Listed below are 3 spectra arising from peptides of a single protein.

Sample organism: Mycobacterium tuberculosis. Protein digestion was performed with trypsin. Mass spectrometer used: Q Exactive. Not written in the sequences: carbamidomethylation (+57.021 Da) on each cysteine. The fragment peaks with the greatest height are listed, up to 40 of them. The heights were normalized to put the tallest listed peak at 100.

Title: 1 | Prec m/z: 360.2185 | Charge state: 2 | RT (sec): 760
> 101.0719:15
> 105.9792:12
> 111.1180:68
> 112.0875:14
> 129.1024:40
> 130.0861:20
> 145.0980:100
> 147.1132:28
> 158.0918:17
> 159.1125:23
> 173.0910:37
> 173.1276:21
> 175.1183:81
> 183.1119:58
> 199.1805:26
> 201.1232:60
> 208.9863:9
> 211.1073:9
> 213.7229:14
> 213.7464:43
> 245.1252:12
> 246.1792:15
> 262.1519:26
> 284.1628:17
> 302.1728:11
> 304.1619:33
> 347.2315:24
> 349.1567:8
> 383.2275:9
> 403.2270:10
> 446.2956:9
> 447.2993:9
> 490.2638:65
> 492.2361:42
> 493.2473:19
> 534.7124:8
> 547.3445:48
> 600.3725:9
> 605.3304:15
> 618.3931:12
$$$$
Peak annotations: 147.1132 is y1+, 246.1792 is y2+, 347.2315 is y3+, 446.2956 is y4+, 547.3445 is y5+, 618.3931 is y6+, 173.0910 is b2+, 129.1024 is y1-H2O+, 130.0861 is y1-NH3+, 600.3725 is y6-H2O+, 145.0980 is a2+, 284.1628 is internal TVT-H2O, 302.1728 is internal TVT
Proposed peptide: TATVTVK, probability 0.99

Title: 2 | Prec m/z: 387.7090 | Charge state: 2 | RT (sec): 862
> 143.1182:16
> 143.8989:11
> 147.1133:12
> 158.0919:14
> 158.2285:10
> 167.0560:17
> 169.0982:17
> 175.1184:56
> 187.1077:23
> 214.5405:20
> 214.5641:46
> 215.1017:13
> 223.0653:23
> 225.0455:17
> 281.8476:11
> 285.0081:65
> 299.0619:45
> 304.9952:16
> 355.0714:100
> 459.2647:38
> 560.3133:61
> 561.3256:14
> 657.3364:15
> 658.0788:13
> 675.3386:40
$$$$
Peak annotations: 175.1184 is y1+, 459.2647 is y4+, 560.3133 is y5+, 675.3386 is y6+, 215.1017 is b2+, 158.0919 is y1-NH3+, 187.1077 is a2+
Proposed peptide: VDTGLNR, probability 0.98

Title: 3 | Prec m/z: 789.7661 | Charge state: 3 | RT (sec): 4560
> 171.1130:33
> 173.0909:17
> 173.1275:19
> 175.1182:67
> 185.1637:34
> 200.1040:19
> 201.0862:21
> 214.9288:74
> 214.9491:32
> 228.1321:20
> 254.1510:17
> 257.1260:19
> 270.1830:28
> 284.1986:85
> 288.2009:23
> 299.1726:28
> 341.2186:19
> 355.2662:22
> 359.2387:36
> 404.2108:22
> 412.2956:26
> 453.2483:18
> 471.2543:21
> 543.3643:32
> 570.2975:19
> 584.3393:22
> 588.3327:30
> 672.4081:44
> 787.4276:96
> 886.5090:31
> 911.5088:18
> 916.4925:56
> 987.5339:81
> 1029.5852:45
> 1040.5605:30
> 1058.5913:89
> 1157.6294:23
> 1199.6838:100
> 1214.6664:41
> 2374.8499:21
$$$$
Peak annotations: 175.1182 is y1+, 288.2009 is y2+, 359.2387 is y3+, 543.3643 is y5+, 672.4081 is y6+, 787.4276 is y7+, 886.5090 is y8+, 987.5339 is y9+, 1058.5913 is y10+, 1157.6294 is y11+, 1214.6664 is y12+, 171.1130 is b2+, 299.1726 is b3+, 471.2543 is b5+, 584.3393 is b6+, 911.5088 is b11+, 1040.5605 is y10-H2O+, 453.2483 is b5-H2O+, 173.0909 is internal TA, 200.1040 is internal AQ, 201.0862 is internal AE, 228.1321 is internal GVA, 257.1260 is internal GAGA, 270.1830 is internal LGV, 341.2186 is internal LGVA
Proposed peptide: VAQTALGAGAAELGVATVDEALALR, probability 0.99

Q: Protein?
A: Alanine racemase (alr, P9WQA9).

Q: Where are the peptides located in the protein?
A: VAQTALGAGAAELGVATVDEALALR (53-77), TATVTVK (127-133), VDTGLNR (134-140).

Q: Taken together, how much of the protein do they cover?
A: That is 39 of 384 residues, so 10%.